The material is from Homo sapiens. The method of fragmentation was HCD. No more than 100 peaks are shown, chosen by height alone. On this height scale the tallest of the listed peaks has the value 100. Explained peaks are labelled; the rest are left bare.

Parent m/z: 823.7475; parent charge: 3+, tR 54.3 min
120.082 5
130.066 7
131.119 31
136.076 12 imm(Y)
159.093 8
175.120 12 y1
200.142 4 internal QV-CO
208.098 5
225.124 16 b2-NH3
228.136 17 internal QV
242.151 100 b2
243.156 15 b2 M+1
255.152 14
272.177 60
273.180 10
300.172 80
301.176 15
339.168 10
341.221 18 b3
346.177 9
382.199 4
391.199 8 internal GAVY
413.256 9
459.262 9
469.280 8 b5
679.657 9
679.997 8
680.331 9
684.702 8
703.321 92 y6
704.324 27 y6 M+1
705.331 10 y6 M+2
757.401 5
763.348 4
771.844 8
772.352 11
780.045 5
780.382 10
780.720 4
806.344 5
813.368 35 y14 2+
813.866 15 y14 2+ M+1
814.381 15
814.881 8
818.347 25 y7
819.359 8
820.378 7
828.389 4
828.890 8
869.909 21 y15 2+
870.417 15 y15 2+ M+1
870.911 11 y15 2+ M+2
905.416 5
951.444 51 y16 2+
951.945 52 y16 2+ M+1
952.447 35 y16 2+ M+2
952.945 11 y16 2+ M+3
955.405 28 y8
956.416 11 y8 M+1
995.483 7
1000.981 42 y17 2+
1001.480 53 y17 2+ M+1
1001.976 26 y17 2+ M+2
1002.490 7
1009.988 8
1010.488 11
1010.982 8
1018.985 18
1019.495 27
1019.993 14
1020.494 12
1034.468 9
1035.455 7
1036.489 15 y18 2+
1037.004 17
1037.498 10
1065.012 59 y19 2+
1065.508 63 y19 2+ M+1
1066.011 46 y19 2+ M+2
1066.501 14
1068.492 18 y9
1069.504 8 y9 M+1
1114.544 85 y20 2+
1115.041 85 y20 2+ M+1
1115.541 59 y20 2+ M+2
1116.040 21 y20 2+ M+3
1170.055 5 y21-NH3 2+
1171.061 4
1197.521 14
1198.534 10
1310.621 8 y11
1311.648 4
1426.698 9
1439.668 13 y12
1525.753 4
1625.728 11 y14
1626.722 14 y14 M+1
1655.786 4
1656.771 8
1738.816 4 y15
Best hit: LQVGAVYLGEEELLHDPMGQDR (99%)
Formula: C107H169N29O36S; Mass error: +8.1 ppm; Intensity explained: 67%; Bond coverage: 14 of 21; Organism: Homo sapiens; Neutral mass: 2468.221 Da; Residues whose order the peaks leave open: L1-Q2, G9-E10, E12-L13, P17-D21